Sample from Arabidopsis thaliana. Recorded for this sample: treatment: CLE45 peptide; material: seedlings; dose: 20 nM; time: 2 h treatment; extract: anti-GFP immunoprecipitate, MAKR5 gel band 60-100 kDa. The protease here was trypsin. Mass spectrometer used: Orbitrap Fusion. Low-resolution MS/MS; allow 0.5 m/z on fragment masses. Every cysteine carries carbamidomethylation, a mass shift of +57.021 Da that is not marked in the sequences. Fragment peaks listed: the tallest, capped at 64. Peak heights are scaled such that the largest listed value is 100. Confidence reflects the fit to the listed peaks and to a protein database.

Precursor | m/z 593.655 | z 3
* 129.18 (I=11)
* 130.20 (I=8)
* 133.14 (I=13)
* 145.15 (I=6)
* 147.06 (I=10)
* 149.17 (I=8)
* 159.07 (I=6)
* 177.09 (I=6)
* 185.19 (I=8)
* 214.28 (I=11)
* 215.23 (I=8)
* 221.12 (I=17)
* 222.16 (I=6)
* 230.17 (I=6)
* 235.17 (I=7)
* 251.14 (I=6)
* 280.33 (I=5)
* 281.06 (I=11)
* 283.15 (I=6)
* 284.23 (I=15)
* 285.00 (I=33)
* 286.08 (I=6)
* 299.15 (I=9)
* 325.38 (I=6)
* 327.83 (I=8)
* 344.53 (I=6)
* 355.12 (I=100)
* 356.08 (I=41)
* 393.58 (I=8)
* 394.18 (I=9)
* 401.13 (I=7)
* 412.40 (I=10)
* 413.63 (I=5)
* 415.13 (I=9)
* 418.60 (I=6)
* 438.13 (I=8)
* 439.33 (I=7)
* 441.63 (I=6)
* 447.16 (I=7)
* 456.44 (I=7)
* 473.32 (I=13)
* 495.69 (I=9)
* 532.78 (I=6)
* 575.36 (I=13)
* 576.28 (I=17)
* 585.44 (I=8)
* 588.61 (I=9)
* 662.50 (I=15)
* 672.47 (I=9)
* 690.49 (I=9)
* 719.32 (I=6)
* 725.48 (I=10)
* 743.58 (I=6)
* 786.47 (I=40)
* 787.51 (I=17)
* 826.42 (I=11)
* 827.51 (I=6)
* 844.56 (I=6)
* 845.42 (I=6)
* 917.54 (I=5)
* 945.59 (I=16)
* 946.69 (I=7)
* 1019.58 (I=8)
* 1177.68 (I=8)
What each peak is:
ion	m/z
y6	786.47
y6+i	787.51
y11²⁺	662.50
a5	575.36
y14²⁺	826.42
y1-H2O	129.18
y1	147.06
b6-H2O or y5-NH3	672.47
b6	690.49
b5-H2O	585.44
b4	456.44
b8-H2O	844.56
imm(W)	159.07
b2	230.17
y7	917.54
Best candidate: QTLLFSATMPWKVEK - secure
Mods: none
Chemical formula: C83H131N19O22S
Theoretical neutral mass: 1777.9437 Da
Backbone bonds with an ion: 7 of 14
Observed mass: 1777.943 Da